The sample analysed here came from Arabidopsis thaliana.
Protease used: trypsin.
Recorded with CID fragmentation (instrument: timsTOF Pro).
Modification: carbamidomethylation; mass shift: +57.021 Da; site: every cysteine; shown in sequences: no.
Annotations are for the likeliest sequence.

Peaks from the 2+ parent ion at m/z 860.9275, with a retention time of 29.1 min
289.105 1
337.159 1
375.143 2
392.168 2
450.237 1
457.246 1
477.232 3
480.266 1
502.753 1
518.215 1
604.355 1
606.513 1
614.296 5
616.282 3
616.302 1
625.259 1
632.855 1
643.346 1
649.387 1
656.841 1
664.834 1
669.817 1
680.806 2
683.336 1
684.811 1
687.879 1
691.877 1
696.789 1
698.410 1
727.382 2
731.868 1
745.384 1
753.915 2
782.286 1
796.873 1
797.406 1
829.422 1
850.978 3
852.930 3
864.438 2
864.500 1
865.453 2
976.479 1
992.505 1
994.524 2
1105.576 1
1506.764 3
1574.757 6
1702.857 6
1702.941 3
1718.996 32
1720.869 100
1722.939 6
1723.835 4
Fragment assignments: [(477.232, "y4"), (614.296, "y5"), (727.382, "y6"), (864.438, "y7"), (992.505, "y8"), (1105.576, "y9"), (1506.764, "y12"), (616.282, "b5"), (1574.757, "b13"), (976.479, "b8-H2O"), (1720.869, "precursor")]
Best match: VDCQLLQHLHSENK 90%
Modified residues: only the fixed ones; Mass error: +2.4 ppm; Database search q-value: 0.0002; Order not fixed by the main ion series: V1-D2, C3-L5, S11-N13